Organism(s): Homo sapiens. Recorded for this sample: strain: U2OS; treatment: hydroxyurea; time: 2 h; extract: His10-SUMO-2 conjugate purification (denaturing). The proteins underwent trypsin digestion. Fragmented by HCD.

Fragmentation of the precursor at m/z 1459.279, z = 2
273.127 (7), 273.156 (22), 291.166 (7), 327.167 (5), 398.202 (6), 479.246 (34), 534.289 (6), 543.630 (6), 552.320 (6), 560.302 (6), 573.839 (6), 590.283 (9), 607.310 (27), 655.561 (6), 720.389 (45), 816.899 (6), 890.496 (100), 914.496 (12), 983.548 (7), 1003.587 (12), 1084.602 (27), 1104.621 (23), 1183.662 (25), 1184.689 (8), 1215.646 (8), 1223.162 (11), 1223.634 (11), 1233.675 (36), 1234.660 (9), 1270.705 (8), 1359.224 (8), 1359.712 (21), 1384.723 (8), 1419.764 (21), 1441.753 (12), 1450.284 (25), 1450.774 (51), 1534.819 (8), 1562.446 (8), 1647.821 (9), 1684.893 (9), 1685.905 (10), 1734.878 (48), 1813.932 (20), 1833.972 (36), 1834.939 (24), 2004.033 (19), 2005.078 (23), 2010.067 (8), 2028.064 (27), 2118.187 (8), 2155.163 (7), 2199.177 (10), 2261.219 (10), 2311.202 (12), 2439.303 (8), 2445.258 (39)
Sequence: SLSGKPSGSLGIVSNNSVETIGLLQSTSGK
P(correct): 99%
Elemental formula: C123H213N35O46; Bonds covered: 17 of 29; Source protein: Zinc finger protein 281 (ZNF281, Q9Y2X9); Stretches of unproven order: S1-L2, S3-K5, P6-S7, G8-L10, G11-I12, S17-V18, G22-L23, S26-T27, S28-K30
Annotation: 291.166 [y3] | 479.246 [y5] | 607.310 [y6] | 720.389 [y7] | 890.496 [y9] | 1003.587 [y10] | 1104.621 [y11] | 1233.675 [y12] | 1419.764 [y14] | 1734.878 [y17] | 1833.972 [y18] | 2004.033 [y20] | 2261.219 [y23] | 2445.258 [y25] | 1223.162 [y25 2+] | 1359.224 [y28 2+] | 914.496 [b10] | 1084.602 [b12] | 1183.662 [b13] | 1270.705 [b14] | 1384.723 [b15] | 1684.893 [b18] | 1813.932 [b19] | 2028.064 [b21] | 2439.303 [b25] | 273.156 [y3-H2O] | 590.283 [y6-NH3] | 1215.646 [y12-H2O] | 327.167 [b4-H2O] | 552.320 [b6-H2O] | 2010.067 [b21-H2O] | 1450.284 [parent-H2O 2+] | 1450.774 [parent-NH3 2+] | 1685.905 [b18 13C]